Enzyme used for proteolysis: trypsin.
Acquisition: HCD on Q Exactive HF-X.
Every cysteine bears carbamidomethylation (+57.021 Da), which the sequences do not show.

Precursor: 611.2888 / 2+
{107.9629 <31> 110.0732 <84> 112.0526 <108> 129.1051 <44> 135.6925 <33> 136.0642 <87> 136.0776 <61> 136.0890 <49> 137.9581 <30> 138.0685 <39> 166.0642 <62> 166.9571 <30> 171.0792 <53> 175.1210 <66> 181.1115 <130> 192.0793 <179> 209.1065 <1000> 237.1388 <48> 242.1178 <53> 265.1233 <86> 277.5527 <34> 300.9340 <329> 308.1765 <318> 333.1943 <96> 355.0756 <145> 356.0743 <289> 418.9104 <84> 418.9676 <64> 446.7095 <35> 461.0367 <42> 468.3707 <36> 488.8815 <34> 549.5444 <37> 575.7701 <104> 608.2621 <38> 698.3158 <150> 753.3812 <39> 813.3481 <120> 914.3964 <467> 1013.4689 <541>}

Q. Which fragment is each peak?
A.
ion	m/z
y1	175.12
y3	333.19
y6	698.32
y7	813.35
y8	914.40
y9	1013.47
y10 2+	575.77
b2	209.11
b3	308.18
a2	181.11
internal HV	237.14
imm. H	110.07
imm. Y	136.08

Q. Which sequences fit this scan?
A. {"AHVTDYSN(deam)ASR": "95%"}

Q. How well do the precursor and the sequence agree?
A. Calculation gives m/z 611.2784, hence an error of +17.1 ppm.

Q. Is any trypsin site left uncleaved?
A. No site was missed.